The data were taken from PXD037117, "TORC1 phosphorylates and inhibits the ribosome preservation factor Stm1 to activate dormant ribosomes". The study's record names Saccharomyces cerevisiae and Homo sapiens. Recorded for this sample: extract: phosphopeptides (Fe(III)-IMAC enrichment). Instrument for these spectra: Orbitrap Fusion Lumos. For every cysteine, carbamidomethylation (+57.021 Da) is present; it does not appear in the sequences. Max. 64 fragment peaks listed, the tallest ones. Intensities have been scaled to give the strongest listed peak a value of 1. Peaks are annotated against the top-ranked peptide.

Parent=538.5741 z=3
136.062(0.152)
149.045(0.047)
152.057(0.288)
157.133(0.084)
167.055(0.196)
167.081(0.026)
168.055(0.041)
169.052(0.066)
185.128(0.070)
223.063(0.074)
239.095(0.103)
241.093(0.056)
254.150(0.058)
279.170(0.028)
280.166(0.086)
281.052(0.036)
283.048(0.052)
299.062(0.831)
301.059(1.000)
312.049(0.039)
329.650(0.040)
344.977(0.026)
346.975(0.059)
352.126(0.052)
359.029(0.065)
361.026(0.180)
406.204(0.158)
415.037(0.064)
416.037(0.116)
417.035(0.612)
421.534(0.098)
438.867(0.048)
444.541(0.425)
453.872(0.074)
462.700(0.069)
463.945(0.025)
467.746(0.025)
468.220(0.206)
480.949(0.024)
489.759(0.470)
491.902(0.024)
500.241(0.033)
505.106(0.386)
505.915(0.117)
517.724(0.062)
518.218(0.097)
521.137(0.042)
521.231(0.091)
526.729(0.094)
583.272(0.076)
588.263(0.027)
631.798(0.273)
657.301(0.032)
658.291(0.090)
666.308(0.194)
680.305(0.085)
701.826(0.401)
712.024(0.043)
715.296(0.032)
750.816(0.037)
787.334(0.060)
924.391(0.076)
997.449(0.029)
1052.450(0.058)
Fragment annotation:
ion	m/z
a2	157.133
b2	185.128
b3-H3PO4	254.150
y6^2	329.650
b3	352.126
y4	406.204
y11^3	421.534
y8^2	462.700
parent-H3PO4^3	505.915
y9-H2O^2	517.724
y9-NH3^2	518.218
y5	521.231
y9^2	526.729
y10^2	583.272
y11^2	631.798
y6	658.291
y12-H3PO4^2	666.308
y13-H3PO4^2	701.826
y12^2	715.296
y13^2	750.816
y7	787.334
y8	924.391
y9	1052.450
What it could be:
- IAS[+79.9663]PIQHEHDSGSR, 0.99
Mods: phosphorylation on S3
Formula: C63H101N22O26P
Precursor error: +0.6 ppm
Intensity explained: 28%
Bond coverage: 10 of 13
Precursor neutral mass: 1612.700 Da
Order taken from the database: S11-R14